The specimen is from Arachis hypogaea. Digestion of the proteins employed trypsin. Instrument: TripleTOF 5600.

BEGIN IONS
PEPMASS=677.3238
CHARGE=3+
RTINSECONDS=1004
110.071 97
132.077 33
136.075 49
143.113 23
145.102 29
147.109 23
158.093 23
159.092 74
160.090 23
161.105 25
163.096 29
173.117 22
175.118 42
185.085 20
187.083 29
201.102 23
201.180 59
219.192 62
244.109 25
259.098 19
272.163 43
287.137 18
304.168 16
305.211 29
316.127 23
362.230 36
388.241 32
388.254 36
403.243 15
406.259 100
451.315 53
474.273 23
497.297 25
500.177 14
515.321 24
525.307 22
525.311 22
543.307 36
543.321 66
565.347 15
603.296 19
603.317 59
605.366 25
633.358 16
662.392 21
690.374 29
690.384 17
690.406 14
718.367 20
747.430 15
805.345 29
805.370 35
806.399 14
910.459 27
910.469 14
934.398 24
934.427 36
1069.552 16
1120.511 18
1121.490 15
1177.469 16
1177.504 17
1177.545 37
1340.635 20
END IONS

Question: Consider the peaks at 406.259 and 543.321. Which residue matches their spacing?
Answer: Here the gap is 137.062, a match for histidine (H) with its residue mass of 137.059.

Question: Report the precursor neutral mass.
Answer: First m/z − 1.00728, then × 3: 2028.950 Da.

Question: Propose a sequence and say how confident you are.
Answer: (itraq8)-THFYGWESDEAVER, probability 99%

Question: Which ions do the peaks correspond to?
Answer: 175.118 [y1]; 474.273 [y4]; 603.317 [y5]; 805.370 [y7]; 934.398 [y8]; 1120.511 [y9]; 1177.504 [y10]; 406.259 [b1]; 543.321 [b2]; 272.163 [b2(2+)]; 690.384 [b3]; 910.469 [b5]; 158.093 [y1-NH3]; 287.137 [y2-NH3]; 525.307 [b2-H2O]; 515.321 [a2]; 662.392 [a3]; 244.109 [internal GW]; 316.127 [internal WE]; 110.071 [H immonium]; 136.075 [Y immonium]; 159.092 [W immonium]; 305.211 [cleaved tag]

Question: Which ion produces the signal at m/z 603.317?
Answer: The signal at m/z 603.317 is annotated y5: the last 5 residues (EAVER), charge 1+.

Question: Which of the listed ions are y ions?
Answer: y1, y4, y5, y7, y8, y9 and y10.

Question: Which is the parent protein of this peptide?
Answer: Aminotransferase class V domain-containing protein (Ahy_B05g079754, A0A444ZAT5), residues 92 to 105.

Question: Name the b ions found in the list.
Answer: b1, b2, b3 and b5.